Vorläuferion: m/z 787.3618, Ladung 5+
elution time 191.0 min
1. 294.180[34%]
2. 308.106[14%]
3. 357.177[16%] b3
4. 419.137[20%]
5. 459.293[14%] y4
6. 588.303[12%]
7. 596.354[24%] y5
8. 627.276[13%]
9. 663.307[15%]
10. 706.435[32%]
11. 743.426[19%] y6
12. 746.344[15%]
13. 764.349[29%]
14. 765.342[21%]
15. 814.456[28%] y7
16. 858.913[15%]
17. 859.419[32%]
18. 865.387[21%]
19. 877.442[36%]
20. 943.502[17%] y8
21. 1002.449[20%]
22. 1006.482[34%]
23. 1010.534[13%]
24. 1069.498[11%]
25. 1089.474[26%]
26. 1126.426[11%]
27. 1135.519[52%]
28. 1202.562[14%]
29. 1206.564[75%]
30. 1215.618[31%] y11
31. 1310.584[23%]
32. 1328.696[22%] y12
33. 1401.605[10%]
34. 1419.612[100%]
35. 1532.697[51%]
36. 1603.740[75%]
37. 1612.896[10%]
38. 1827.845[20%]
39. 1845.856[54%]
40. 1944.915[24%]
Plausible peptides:
  VEQFC[Carbamidomethyl]ITSPHDNLSWEMFDHMISNAEAFHQALK	90%
Modified residues: carbamidomethylation on C5 | Chemical formula: C174H254N46O53S3 | Monoisotopic mass: 3931.7757 Da | Cleavages seen: 8 of 32 | Organism: Schistosoma mansoni

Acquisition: Species: Schistosoma mansoni. Recorded for this sample: material: male posterior third (back end); time: adult, 45 days after mouse infection; sex: male. Cleavage enzyme: trypsin.